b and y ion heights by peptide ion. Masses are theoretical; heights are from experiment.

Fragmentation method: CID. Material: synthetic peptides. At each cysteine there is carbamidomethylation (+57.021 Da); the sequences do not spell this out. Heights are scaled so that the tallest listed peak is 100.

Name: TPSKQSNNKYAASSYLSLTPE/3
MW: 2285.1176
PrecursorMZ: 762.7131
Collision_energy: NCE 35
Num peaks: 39
245.113 18 y_2
286.140 1 b_3
346.161 4 y_3
372.188 1 b_7^2+
414.235 1 b_4
429.209 1 b_8^2+
459.245 1 y_4
493.257 1 b_9^2+
542.293 1 b_5
546.277 1 y_5
574.788 1 b_10^2+
610.307 2 b_11^2+
629.325 1 b_6
645.826 2 b_12^2+
659.361 1 y_6
689.341 2 b_13^2+
715.364 1 y_13^2+
732.857 1 b_14^2+
743.368 1 b_7
772.386 1 y_14^2+
814.389 2 b_15^2+
822.424 1 y_7
829.407 1 y_15^2+
857.411 1 b_8
870.931 9 b_16^2+
909.456 1 y_8
914.447 4 b_17^2+
936.952 1 y_17^2+
970.989 28 b_18^2+
985.506 1 b_9
996.488 1 y_9
1021.513 100 b_19^2+
1067.526 1 y_10
1138.563 1 y_11
1148.569 1 b_10
1219.607 1 b_11
1290.644 1 b_12
1301.626 1 y_12
1377.676 1 b_13

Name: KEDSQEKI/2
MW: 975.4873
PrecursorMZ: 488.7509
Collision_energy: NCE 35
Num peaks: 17
258.145 2 b_2
259.153 2 y_4^2+
260.197 10 y_2
359.156 7 b_6^2+
360.182 5 y_6^2+
373.172 69 b_3
389.239 5 y_3
423.204 26 b_7^2+
424.703 9 y_7^2+
460.204 14 b_4
517.298 2 y_4
588.262 3 b_5
604.330 100 y_5
717.305 26 b_6
719.357 3 y_6
845.400 28 b_7
848.400 7 y_7

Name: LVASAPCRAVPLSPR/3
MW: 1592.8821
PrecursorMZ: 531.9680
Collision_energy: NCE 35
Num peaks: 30
175.119 1 y_1
213.160 9 b_2
272.172 1 y_2
284.197 2 b_3
285.174 10 y_5^2+
359.204 2 y_3
370.227 1 y_7^2+
371.229 2 b_4
428.229 1 b_8^2+
442.266 5 b_5
448.277 1 y_8^2+
463.747 4 b_9^2+
472.288 2 y_4
513.282 64 b_10^2+
539.319 1 b_6
561.808 1 b_11^2+
569.341 37 y_5
576.819 13 y_10^2+
612.338 4 y_11^2+
618.350 1 b_12^2+
655.854 16 y_12^2+
661.866 1 b_13^2+
668.409 1 y_6
691.372 100 y_13^2+
699.349 1 b_7
710.392 2 b_14^2+
740.906 2 y_14^2+
895.547 1 y_8
926.488 1 b_9
1025.556 3 b_10

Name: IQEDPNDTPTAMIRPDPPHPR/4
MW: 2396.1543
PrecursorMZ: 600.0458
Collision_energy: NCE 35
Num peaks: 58
169.433 1 y_4^3+
175.119 1 y_1
201.784 1 y_5^3+
205.119 2 y_3^2+
240.126 1 y_6^3+
242.150 7 b_2
253.645 1 y_4^2+
272.172 3 y_2
272.477 3 y_7^3+
302.172 22 y_5^2+
324.510 2 y_8^3+
359.685 1 y_6^2+
362.205 1 y_9^3+
371.193 5 b_3
405.885 1 y_10^3+
408.212 2 y_7^2+
409.231 2 y_3
429.564 1 y_11^3+
463.247 1 y_12^3+
486.219 14 b_4
486.262 14 y_8^2+
495.598 66 y_13^3+
506.283 6 y_4
529.280 9 y_14^3+
542.804 7 y_9^2+
567.623 8 y_15^3+
583.272 17 b_5
603.336 7 y_5
605.637 1 y_16^3+
608.324 4 y_10^2+
637.988 22 y_17^3+
643.843 6 y_11^2+
676.330 8 y_18^3+
694.367 7 y_12^2+
697.315 4 b_6
709.337 2 b_19^3+
718.363 1 y_6
719.344 12 y_19^3+
741.688 2 b_20^3+
742.893 100 y_13^2+
791.880 1 b_14^2+
793.417 5 y_14^2+
812.342 15 b_7
815.416 1 y_7
840.406 1 b_15^2+
850.930 3 y_15^2+
897.920 29 b_16^2+
907.952 1 y_16^2+
913.390 16 b_8
946.446 1 b_17^2+
956.478 1 y_17^2+
971.517 1 y_8
1010.443 1 b_9
1063.502 1 b_19^2+
1084.601 1 y_9
1215.641 1 y_10
1313.568 1 b_12
1426.652 1 b_13

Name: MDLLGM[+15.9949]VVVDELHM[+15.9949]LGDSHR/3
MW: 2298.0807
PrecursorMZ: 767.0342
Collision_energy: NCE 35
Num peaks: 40
247.075 3 b_2
257.622 1 y_4^2+
286.133 1 y_5^2+
312.178 2 y_2
360.159 14 b_3
399.210 3 y_3
416.193 2 y_7^2+
473.243 6 b_4
484.722 2 y_8^2+
514.237 1 y_4
530.264 1 b_5
541.264 3 y_9^2+
571.258 4 y_5
605.785 5 y_10^2+
663.299 9 y_11^2+
677.300 8 b_6
684.342 4 y_6
712.833 15 y_12^2+
734.862 9 b_13^2+
776.368 4 b_7
808.380 2 b_14^2+
811.901 9 y_14^2+
831.378 4 y_7
875.437 5 b_8
885.419 11 y_15^2+
893.433 2 b_16^2+
913.930 100 y_16^2+
950.946 3 b_17^2+
968.437 3 y_8
970.472 35 y_17^2+
974.505 3 b_9
1027.014 16 y_18^2+
1062.992 7 b_19^2+
1081.521 1 y_9
1084.527 14 y_19^2+
1089.532 2 b_10
1210.563 1 y_10
1218.574 1 b_11
1325.590 1 y_11
1331.659 1 b_12